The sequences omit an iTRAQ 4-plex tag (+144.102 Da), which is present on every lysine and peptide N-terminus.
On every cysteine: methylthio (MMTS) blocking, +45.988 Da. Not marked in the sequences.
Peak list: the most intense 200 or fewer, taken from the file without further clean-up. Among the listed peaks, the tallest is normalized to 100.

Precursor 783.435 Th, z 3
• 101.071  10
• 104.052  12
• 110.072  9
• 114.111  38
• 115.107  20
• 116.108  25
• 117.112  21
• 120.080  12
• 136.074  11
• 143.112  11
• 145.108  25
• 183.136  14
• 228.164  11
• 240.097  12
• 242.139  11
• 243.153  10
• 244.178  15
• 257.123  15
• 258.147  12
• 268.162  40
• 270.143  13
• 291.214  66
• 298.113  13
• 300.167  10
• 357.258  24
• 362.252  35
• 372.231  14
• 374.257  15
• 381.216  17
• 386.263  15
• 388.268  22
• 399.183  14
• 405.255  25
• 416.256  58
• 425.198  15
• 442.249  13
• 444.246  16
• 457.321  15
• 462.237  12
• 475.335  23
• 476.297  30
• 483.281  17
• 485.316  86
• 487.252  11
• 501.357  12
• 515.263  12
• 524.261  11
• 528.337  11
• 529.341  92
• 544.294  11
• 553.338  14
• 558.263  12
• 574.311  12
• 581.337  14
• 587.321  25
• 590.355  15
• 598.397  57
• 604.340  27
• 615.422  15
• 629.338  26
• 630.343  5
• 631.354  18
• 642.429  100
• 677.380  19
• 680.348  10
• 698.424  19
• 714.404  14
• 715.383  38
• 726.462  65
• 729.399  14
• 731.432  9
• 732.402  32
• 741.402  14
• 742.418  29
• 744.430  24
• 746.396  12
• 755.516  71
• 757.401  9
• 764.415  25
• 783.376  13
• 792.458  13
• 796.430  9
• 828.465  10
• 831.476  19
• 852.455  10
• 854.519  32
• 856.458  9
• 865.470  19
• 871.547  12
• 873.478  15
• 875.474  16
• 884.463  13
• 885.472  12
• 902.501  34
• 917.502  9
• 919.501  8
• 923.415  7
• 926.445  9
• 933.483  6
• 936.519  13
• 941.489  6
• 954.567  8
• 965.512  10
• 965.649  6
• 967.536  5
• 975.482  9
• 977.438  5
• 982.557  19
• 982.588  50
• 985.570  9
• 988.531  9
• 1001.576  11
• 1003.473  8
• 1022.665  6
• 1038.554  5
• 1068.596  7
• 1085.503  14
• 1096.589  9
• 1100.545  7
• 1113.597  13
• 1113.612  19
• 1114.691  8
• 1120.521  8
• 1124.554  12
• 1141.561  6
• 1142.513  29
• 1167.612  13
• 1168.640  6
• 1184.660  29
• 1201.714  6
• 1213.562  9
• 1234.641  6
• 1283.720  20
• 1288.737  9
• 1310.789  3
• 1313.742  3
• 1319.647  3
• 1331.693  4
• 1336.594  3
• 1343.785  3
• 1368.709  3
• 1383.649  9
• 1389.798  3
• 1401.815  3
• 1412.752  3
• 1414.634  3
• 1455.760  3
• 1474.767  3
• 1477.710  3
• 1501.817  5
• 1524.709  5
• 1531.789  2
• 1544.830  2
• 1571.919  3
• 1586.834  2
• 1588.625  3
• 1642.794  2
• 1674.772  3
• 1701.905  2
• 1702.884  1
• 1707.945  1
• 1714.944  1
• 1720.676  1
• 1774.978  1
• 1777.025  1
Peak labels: 642.429 b5; 529.341 b4; 755.516 b6; 291.214 y1; 416.256 b3; 268.162 internal-PLG; 114.111 tag reporter; 362.252 y2; 1142.513 y10; 145.108 intact tag; 764.415 y6; 116.108 tag reporter; 475.335 y3; 388.268 a3; 117.112 tag reporter; 115.107 tag reporter; 677.380 y5; 865.470 y7; 244.178 b1; 457.321 y3-H2O; 590.355 y4; 1085.503 y9; 936.519 y8; 1213.562 y11; 1383.649 y13; 965.649 b8; 1022.665 b9
Peptide call: VTALILPLGLAGCATSSDLAK (0.99)
Elemental formula: C98[13C]6H182N24[15N]2O30S2
Bond coverage: 18 of 20
Organism: Acidithiobacillus ferrooxidans
Precursor neutral mass: 2347.283 Da
Residues whose order the peaks leave open: T2-A3, P7-L8

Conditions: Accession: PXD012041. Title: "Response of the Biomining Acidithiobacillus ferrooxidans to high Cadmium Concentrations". Derived from Acidithiobacillus ferrooxidans ATCC 53993. The sample: strain: ATCC 53993; material: cells; itraq mix: control (114), adapted to 100 mM CdSO4 (115), 60 min shock in 75 mM CdSO4 (116). The digestion used trypsin. Instrument of acquisition: TripleTOF 5600.